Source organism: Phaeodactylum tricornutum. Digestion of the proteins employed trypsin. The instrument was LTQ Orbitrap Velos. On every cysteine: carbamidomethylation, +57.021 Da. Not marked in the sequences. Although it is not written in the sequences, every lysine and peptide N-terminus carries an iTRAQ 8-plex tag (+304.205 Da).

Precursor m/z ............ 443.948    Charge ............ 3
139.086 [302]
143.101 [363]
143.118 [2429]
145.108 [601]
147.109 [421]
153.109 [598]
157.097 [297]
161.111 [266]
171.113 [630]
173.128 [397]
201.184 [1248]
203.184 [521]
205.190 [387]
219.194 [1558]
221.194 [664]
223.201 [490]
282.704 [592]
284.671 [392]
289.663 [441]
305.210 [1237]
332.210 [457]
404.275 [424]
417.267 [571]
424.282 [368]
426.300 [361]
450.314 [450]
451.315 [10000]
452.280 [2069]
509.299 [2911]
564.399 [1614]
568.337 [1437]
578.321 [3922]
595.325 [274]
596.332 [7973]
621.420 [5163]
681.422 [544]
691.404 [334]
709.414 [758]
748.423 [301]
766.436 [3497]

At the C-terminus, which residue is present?
K, that is, lysine.

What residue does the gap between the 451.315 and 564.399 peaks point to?
Taking the difference yields 113.084, in agreement with leucine or isoleucine (L/I), residue mass 113.084.

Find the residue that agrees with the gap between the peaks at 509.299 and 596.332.
That is a gap of 87.033, so it matches serine (S) (residue mass 87.032).

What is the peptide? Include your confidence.
FGSIGLK
How sure: 99%

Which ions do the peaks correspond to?
451.32 y1; 564.40 y2; 282.70 y2^2; 621.42 y3; 452.28 b1; 509.30 b2; 596.33 b3; 709.41 b4; 766.44 b5; 578.32 b3-H2O; 691.40 b4-H2O; 748.42 b5-H2O; 424.28 a1; 568.34 a3; 681.42 a4; 143.12 IG-CO internal; 171.11 IG internal; 305.21 cleaved tag

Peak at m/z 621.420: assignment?
For m/z 621.420, the assignment is y3: the last 3 residues (GLK), charge 1+.

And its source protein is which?
Ribosomal protein L16 (rpl16, F1DGP9), residues 30 to 36.

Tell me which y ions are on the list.
y1, y2 and y3.